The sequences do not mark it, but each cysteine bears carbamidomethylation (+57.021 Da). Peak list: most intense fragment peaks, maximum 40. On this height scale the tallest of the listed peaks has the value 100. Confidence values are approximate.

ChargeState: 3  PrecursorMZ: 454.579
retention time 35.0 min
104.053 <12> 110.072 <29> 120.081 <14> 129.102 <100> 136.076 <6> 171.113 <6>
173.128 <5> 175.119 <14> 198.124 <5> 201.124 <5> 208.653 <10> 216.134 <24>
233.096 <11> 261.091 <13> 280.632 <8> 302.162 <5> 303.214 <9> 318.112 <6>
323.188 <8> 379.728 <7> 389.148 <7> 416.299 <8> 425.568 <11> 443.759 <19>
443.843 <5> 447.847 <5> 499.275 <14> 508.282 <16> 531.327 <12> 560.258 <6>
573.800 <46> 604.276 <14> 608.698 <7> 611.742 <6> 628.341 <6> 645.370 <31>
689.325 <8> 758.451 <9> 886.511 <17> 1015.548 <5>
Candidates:
1. SKMEGAINDIKR	confident, 99%
Mods: none
Matched intensity: 61%
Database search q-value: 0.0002
Source protein: Lam-2 (WBGene00276112, A0A2A6CR85)
Position in protein: 1565-1576
Taxon: Pristionchus pacificus
Measured neutral mass: 1360.715 Da
Fragment annotation:
immonium M	104.053
y1	175.119
b2-H2O	198.124
y3²⁺	208.653
b2	216.134
internal-ME-CO	233.096
internal-ME	261.091
y2	303.214
internal-MEG	318.112
y5²⁺	323.188
y6²⁺	379.728
internal-MEGA	389.148
y3	416.299
y11³⁺	425.568
y8²⁺	443.759
y9-H2O²⁺	499.275
y9²⁺	508.282
y4	531.327
y10²⁺	573.800
b6	604.276
y5-NH3	628.341
y5	645.370
y6	758.451
y8	886.511
y9	1015.548

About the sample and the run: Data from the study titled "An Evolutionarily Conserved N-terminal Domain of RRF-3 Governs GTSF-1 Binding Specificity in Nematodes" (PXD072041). Species listed for the study: Caenorhabditis briggsae and Pristionchus pacificus. Conditions of this sample: material: whole animals (gravid adults); genotype: wild type; treatment: IgG control (rabbit IgG); time: adult; extract: immunoprecipitation. Enzyme: trypsin. Instrument used: Q Exactive Plus. Fragmentation used: HCD.